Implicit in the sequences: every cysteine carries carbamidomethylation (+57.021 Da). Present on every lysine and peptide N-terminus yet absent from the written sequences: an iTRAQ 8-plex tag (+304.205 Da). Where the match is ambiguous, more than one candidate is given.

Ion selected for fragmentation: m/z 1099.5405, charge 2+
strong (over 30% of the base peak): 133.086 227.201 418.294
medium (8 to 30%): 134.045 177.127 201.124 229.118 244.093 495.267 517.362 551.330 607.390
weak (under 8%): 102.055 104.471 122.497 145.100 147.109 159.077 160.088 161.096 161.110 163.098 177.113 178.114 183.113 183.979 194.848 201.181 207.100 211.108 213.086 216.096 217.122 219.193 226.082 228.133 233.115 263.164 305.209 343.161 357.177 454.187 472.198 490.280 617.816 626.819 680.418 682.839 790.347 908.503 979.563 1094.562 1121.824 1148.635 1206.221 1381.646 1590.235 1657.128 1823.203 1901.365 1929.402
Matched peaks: 134.045 y1, 233.115 y2, 418.294 b1, 517.362 b2, 680.418 b3, 908.503 b5, 979.563 b6, 1094.562 b7, 102.055 immonium E, 305.209 intact tag
Top candidate: IVYNNADGTEINEVEVD
Confidence in the match: 99%
Modified residues: only the fixed ones; Monoisotopic mass: 2197.0693 Da; Error: -1.3 ppm; Backbone bonds with an ion: 8 of 16; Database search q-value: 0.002; Protein's organism: Homo sapiens; Neutral mass: 2197.066 Da; Specificity: one end was not made by the enzyme; Order not fixed by the main ion series: G8-E15

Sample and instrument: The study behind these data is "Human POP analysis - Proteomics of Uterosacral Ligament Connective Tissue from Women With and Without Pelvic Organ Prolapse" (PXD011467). This sample is of Homo sapiens origin. Sample details: material: uterosacral ligament connective tissue. The protease here was trypsin. Data acquired on Q Exactive.